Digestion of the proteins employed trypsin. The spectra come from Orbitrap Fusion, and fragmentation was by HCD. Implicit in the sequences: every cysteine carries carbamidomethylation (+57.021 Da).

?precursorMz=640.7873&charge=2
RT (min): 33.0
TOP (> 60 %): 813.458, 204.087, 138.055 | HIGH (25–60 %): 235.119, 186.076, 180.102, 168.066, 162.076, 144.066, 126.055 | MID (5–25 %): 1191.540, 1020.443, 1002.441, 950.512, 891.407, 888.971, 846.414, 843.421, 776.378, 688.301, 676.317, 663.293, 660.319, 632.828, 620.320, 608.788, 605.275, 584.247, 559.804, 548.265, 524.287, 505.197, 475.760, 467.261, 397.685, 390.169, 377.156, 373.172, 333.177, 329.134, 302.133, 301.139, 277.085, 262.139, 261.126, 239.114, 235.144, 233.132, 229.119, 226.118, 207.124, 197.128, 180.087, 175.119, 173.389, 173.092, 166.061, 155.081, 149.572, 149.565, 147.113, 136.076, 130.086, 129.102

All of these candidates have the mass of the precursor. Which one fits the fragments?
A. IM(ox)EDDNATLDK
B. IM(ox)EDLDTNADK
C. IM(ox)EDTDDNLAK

Result: B, IM(ox)EDLDTNADK. Ion types: b and y; matched: 9 for A, 12 for B and 8 for C.

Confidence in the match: 99%
Peaks accounted for: [(129.102, "y1-H2O"), (130.086, "y1-NH3"), (147.113, "y1"), (197.128, "b2-CH4SO"), (233.132, "a2"), (261.126, "b2"), (262.139, "y2"), (333.177, "y3"), (390.169, "b3"), (505.197, "b4"), (548.265, "y5"), (584.247, "y10^2"), (608.788, "precursor-CH4SO^2"), (663.293, "y6"), (776.378, "y7"), (891.407, "y8"), (1002.441, "y9-H2O"), (1020.443, "y9")]